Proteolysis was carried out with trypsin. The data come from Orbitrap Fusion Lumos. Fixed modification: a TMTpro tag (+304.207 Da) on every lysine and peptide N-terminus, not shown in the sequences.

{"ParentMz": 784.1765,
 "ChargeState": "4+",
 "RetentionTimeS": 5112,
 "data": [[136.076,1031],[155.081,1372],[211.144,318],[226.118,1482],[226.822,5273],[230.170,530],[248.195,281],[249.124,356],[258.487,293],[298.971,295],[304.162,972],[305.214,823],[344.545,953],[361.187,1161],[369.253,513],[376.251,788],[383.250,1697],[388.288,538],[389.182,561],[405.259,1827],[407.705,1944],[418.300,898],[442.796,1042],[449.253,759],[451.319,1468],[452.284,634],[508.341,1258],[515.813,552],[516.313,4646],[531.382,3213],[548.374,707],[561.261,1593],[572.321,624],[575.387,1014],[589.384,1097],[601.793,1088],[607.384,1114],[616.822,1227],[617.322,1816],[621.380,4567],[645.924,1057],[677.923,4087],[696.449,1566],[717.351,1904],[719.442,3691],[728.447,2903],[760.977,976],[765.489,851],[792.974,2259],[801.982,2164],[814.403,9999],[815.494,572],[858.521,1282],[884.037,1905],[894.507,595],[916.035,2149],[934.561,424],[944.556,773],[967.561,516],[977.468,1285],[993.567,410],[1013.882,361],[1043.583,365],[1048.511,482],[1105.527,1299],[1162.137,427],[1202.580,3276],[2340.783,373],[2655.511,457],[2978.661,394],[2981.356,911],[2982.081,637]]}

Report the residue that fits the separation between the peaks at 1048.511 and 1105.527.
The interval measures 57.016 and matches glycine (G), residue mass 57.021.

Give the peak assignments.
m/z 814.403: y8
m/z 516.313: b3(2+)
m/z 621.380: b5(2+)
m/z 677.923: b6(2+)
m/z 719.442: b7-H2O(2+)
m/z 1202.580: y12
m/z 728.447: b7(2+)
m/z 792.974: b8-H2O(2+)
m/z 801.982: b8(2+)
m/z 916.035: b10(2+)
m/z 407.705: y8(2+)
m/z 717.351: y7
m/z 561.261: y5
m/z 226.118: internal PGA
m/z 155.081: internal PG
m/z 1105.527: y11
m/z 977.468: y9
m/z 858.521: b9(2+)
m/z 601.793: y12(2+)
m/z 442.796: b2(2+)
m/z 136.076: imm Y
m/z 304.162: y2
m/z 305.214: cleaved tag
m/z 452.284: b1
m/z 389.182: internal PGAY
m/z 1048.511: y10
m/z 249.124: internal TF
m/z 211.144: internal PI

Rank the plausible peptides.
1. FKM[Oxidation]PIITFIDTPGAYPGVGAEER - 0.99

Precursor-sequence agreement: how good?
Calculated m/z 784.1776 implies an error of -1.5 ppm.

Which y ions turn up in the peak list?
y2, y5, y7, y8, y9, y10, y11 and y12.

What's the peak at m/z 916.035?
Ion b10(2+) is the peak at m/z 916.035: the first 10 residues (FKMPIITFID), charge 2+.

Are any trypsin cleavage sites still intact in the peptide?
Yes; the enzyme missed 1, after K2.